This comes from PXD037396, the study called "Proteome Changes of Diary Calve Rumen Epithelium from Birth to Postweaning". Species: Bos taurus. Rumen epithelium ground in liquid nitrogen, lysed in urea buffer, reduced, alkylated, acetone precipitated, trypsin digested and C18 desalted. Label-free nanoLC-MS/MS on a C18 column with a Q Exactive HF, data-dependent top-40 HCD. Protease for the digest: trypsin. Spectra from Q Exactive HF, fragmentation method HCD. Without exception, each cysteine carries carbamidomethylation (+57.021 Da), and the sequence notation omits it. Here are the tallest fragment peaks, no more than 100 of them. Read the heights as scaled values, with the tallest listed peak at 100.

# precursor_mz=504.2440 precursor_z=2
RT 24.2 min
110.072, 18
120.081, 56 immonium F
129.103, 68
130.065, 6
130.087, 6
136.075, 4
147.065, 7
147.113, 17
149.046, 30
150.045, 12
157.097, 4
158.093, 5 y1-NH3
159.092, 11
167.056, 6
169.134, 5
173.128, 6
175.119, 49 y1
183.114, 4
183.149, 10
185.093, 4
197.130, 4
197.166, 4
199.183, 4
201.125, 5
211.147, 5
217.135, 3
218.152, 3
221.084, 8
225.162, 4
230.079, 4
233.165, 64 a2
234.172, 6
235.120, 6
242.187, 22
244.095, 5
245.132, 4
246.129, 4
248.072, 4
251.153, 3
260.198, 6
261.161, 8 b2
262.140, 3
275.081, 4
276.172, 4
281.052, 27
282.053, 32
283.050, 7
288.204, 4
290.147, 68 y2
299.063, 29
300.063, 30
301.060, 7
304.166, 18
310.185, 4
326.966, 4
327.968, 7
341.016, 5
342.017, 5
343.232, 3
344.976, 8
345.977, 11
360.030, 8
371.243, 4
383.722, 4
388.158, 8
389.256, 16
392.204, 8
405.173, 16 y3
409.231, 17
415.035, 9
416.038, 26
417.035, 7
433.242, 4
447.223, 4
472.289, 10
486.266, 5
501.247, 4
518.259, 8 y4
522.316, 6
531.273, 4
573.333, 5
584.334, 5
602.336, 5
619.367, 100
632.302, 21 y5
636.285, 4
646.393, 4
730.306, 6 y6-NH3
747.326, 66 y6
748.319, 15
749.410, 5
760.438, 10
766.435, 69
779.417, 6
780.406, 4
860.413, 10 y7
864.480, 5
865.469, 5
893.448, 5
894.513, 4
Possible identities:
1. FIDNLN(deam)DR | very strong
Modifications: deamidation on N6
Elemental formula: C43H66N12O16
Error: +1.5 ppm
Explained intensity: 29%
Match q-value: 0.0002
From protein: Collagen alpha-1(VI) chain (COL6A1, E1BI98)
Residues: 69-76
Measured neutral mass: 1006.473 Da
Residues the ladder does not order: none